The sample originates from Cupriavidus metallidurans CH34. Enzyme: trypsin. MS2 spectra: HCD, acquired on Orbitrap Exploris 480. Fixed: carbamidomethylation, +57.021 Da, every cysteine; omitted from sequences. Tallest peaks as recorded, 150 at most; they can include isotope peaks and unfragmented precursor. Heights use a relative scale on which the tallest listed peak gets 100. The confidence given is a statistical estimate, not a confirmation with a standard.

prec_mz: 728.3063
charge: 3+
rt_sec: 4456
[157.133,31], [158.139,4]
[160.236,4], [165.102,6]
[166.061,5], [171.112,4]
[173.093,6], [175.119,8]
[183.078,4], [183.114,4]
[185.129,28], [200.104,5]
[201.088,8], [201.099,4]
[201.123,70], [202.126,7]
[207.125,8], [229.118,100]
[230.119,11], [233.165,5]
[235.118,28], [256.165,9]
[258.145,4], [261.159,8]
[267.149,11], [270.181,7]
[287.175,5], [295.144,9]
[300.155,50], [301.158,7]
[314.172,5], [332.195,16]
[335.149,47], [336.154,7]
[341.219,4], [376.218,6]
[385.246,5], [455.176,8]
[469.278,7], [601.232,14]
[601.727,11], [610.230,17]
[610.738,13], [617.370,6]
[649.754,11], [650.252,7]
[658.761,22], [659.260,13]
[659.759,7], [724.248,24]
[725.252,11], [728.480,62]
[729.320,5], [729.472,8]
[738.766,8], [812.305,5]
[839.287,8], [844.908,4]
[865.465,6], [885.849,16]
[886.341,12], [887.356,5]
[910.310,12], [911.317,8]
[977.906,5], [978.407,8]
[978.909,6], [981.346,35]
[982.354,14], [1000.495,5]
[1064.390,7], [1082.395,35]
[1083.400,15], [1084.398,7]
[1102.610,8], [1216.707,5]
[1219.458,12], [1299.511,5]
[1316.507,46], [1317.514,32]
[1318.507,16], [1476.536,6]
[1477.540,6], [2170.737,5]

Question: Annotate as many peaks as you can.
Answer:
157.133 → internal AI-CO
158.139 → internal AI-CO isotope
173.093 → internal TA
175.119 → y1
183.078 → internal EA-H2O
185.129 → internal AI
201.088 → internal EA
201.123 → a2
202.126 → a2 isotope
207.125 → internal PH-CO
229.118 → b2
230.119 → b2 isotope
233.165 → internal IF-CO
235.118 → internal PH
261.159 → internal IF
267.149 → internal FF-CO
295.144 → internal FF
300.155 → b3
301.158 → b3 isotope
314.172 → internal EAI
332.195 → internal AIF
335.149 → y2
336.154 → y2 isotope
455.176 → internal FFC
601.232 → y10-H2O 2+
610.230 → y10 2+
649.754 → y11-H2O 2+
650.252 → y11-H2O 2+ isotope
658.761 → y11 2+
659.260 → y11 2+ isotope
659.759 → y11 2+ 2nd isotope
724.248 → y5
725.252 → y5 isotope
738.766 → y12 2+
812.305 → y13 2+
885.849 → y14 2+
910.310 → y7
911.317 → y7 isotope
977.906 → y16 2+
978.407 → y16 2+ isotope
978.909 → y16 2+ 2nd isotope
981.346 → y8
982.354 → y8 isotope
1064.390 → y9-H2O
1082.395 → y9
1083.400 → y9 isotope
1084.398 → y9 2nd isotope
1219.458 → y10
1316.507 → y11
1317.514 → y11 isotope
1318.507 → y11 2nd isotope
1476.536 → y12
1477.540 → y12 isotope

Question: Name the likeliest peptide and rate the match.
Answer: {"VEAIFFCPHTAADNCDCR": "99%"}

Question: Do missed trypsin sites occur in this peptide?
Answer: No, none.

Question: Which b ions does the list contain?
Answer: b2 and b3.

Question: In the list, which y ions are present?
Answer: y1, y2, y5, y7, y8, y9, y10, y11, y12, y13, y14 and y16.

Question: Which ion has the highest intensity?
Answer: The signal at m/z 229.118 is annotated b2: the first 2 residues (VE), charge 1+.